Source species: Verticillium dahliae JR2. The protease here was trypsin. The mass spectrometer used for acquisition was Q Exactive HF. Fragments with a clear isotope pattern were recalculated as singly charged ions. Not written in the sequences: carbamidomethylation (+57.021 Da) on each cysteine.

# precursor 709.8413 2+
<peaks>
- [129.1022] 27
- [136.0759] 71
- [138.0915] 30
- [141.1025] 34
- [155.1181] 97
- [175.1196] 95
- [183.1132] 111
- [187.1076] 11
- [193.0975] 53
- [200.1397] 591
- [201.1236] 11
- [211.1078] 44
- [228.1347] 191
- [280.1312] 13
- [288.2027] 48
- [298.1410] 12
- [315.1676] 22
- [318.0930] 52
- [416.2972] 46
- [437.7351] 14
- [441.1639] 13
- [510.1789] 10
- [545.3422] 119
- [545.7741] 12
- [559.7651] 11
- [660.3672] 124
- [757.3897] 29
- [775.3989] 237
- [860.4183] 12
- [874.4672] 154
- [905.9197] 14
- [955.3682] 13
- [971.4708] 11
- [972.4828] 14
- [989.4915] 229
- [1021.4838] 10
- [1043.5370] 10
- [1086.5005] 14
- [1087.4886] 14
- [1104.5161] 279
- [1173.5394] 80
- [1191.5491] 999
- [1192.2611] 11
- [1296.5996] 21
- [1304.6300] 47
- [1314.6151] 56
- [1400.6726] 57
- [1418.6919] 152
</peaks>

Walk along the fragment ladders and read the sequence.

For the precursor at m/z 709.8413 in charge state 2+, the neutral mass is 1417.668 Da.

In the y series, reading runs from the C-terminus and begins at water plus a proton (19.018):
y1 175.1196: +156.1018 = R
y2 288.2027: +113.0831 = L/I
y3 416.2972: +128.0945 = K
y4 545.3422: +129.0450 = E
y5 660.3672: +115.0250 = D
y6 775.3989: +115.0317 = D
y7 874.4672: +99.0683 = V
y8 989.4915: +115.0243 = D
y9 1104.5161: +115.0246 = D
y10 1191.5491: +87.0330 = S
y11 1304.6300: +113.0809 = L/I
From the end of the y ladder to the whole peptide (MH+): 114.05 = N

Reading the b ions from the N-terminus, with a proton (1.007) as the start:
b2 228.1347: +227.1274 = a gap, perhaps A + R, or L/I + N, or Q + V
b3 315.1676: +87.0329 = S

NLSDDVDDEKLR is the matched peptide, and its calculated mass is 1417.669 Da. Caveat: nothing in these steps tells L from I.

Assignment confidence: near certain
Identified fragments:
175.12: y1+
288.20: y2+
416.30: y3+
545.34: y4+
660.37: y5+
775.40: y6+
874.47: y7+
437.74: y7++
989.49: y8+
1104.52: y9+
1191.55: y10+
1304.63: y11+
228.13: b2+
315.17: b3+
757.39: y6-H2O+
971.47: y8-H2O+
1086.50: y9-H2O+
1087.49: y9-NH3+
1173.54: y10-H2O+
211.11: b2-NH3+
298.14: b3-NH3+
200.14: a2+
183.11: int(LS-H2O)
201.12: int(LS)
318.09: int(SDD)
972.48: y8-H2O+ isotope